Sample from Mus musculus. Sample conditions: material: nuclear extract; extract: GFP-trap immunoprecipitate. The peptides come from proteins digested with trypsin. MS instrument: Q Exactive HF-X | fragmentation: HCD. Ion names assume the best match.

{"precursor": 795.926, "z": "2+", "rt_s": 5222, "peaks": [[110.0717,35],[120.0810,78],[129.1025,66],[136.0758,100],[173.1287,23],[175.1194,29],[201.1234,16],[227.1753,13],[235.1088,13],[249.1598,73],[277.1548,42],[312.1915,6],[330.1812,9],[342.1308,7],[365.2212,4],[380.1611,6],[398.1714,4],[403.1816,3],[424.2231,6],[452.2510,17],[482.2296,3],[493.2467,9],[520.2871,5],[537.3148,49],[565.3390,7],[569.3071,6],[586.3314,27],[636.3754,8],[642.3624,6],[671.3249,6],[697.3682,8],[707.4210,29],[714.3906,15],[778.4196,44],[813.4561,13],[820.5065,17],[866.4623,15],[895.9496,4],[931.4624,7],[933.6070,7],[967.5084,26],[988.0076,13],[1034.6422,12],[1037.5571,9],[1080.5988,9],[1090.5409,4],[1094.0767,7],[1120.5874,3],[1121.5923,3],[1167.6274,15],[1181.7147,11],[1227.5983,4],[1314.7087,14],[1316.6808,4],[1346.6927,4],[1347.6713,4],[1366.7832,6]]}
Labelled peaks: y3 (365.2212), y4 (452.2510), y5 (565.3390), y6 (636.3754), y8 (866.4623), y9 (967.5084), y10 (1080.5988), y11 (1167.6274), y12 (1314.7087), b2 (277.1548), b3 (424.2231), y1-H2O (129.1025), y2-NH3 (201.1234), b4-H2O (493.2467), b10-H2O (1121.5923), a2 (249.1598), FS internal (235.1088), YFS-H2O internal (380.1611), YFS internal (398.1714), TTEA internal (403.1816), imm. F (120.0810), imm. Y (136.0758)
Interpretation: LYFSLTTEALSFAK
Certainty: secure
PTMs: none
Theoretical neutral mass: 1589.8341 Da
Explained intensity: 54%
Source protein: Ras GTPase-activating protein 4 (Rasa4, Q6PFQ7)
Location: 591-604
Protein's organism: Mus musculus
Neutral mass: 1589.837 Da
Order not shown by the fragments: L1-Y2, T7-E8, F12-K14